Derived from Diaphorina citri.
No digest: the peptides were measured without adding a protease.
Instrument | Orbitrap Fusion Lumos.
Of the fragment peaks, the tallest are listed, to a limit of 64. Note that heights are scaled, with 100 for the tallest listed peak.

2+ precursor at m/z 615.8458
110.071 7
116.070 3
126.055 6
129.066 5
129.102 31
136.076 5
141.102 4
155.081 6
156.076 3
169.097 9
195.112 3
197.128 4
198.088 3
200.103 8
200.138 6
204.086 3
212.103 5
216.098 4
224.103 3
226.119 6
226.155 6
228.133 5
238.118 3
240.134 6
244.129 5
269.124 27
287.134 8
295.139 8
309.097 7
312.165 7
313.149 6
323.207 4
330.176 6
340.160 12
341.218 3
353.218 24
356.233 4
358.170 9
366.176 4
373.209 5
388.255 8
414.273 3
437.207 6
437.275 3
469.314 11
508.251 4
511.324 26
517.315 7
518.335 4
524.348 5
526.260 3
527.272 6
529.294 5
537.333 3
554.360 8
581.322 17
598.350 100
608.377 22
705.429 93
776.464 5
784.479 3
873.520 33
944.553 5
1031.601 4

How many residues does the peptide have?
It contains 14 residues.

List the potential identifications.
AGASAPAPPPPKVA (0.99)

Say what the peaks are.
414.273	y4
511.324	y5 +P
608.377	y6 +P
705.429	y7 +P
353.218	y7²⁺
776.464	y8 +A
873.520	y9 +P
944.553	y10 +A
129.066	b2 +AG
200.103	b3 +A
287.134	b4 +S
358.170	b5 +A
526.260	b7 +PA
269.124	b4-H2O
340.160	b5-H2O
508.251	b7-H2O
330.176	a5
141.102	internal AP-CO
169.097	internal AP
195.112	internal PP
198.088	internal GAS-H2O
216.098	internal GAS
226.155	internal PK
240.134	internal APA
323.207	internal PPK
517.315	internal PPPPK

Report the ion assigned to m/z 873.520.
Assignment for m/z 873.520: y9, i.e. the last 9 residues (PAPPPPKVA), charge 1+.

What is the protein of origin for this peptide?
Dihydrolipoamide acetyltransferase component of pyruvate dehydrogenase complex (LOC103512808, A0A3Q0J0I9), residues 167 to 180.

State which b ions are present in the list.
b2, b3, b4, b5 and b7.

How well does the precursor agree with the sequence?
Computed m/z 615.8457, giving +0.2 ppm error.